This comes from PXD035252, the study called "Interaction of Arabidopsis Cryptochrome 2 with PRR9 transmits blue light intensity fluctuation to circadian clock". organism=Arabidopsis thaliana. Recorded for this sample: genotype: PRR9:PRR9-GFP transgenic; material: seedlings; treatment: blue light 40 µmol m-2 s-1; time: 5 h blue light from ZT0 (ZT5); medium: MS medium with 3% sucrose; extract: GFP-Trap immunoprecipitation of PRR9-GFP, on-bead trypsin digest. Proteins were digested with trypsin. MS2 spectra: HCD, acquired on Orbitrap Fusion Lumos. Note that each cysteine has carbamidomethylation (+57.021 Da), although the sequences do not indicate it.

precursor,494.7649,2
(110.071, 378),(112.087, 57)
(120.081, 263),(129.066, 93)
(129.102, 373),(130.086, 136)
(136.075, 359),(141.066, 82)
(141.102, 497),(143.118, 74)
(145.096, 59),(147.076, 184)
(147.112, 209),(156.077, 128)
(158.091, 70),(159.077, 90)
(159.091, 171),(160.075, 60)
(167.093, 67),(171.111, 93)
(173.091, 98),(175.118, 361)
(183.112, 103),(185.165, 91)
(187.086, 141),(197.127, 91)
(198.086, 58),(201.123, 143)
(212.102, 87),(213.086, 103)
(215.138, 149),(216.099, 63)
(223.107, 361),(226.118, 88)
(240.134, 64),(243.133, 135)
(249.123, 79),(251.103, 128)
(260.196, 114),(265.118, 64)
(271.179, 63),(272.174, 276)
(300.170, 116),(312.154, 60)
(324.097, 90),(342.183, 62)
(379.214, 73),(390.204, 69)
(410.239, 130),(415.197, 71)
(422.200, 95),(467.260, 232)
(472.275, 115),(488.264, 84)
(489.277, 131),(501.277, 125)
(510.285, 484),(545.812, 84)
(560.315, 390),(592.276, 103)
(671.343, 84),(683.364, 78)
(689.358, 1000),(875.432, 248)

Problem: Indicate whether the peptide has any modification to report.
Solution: No, nothing to report.

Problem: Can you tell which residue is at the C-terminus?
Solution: R = arginine.

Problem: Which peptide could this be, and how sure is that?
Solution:
- IWEAVQSR - 99%

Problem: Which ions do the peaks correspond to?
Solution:
y1: 175.12
y3: 390.20
y4: 489.28
y5: 560.32
y6: 689.36
y7: 875.43
b2: 300.17
y1-NH3: 158.09
y6-H2O: 671.34
a2: 272.17
imm. R-NH3: 112.09
imm. W: 159.09

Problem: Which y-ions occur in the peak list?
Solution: y1, y3, y4, y5, y6 and y7.